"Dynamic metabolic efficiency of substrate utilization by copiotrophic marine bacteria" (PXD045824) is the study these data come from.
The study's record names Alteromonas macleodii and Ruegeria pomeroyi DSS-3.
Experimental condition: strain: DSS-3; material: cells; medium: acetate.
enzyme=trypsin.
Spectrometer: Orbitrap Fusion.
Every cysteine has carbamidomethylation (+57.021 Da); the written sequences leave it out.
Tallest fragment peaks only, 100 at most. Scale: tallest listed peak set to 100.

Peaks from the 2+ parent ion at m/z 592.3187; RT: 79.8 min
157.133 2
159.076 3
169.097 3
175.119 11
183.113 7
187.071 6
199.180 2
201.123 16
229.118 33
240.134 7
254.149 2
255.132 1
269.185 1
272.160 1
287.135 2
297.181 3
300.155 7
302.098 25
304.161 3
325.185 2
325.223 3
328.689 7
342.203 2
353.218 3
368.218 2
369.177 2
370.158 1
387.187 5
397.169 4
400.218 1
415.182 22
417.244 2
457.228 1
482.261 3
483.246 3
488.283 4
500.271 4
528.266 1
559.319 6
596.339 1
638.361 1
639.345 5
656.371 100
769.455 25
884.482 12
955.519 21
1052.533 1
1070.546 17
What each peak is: y6 (656.37); b2 (229.12); y7 (769.46); internal DAD (302.10); b4 (415.18); y9 (955.52); y10 (1070.55); a2 (201.12); y8 (884.48); y1 (175.12); b3 (300.16); internal PAA (240.13); y6^2+ (328.69); y5 (559.32); internal DA (187.07); y6-17 (639.35); a4 (387.19); y4 (488.28); a5 (500.27); b4-18 (397.17); internal LPAA (353.22); internal PAAIE (482.26); internal PA (169.10); y2 (304.16); internal DA-28 (159.08); y3 (417.24); y2-17 (287.14); a3 (272.16); y6-18 (638.36); y10-18 (1052.53); b5 (528.27); y3-17 (400.22)
Matches:
  IDADLPAAIER (prob. 99%)
PTMs: none
Precursor error: -1.4 ppm
Cleavages seen: 10 of 10
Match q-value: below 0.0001
Protein match: Peptidase, M20/M25/M40 family (SPO2597, Q5LQ96)
Species: Ruegeria pomeroyi
Observed mass: 1182.623 Da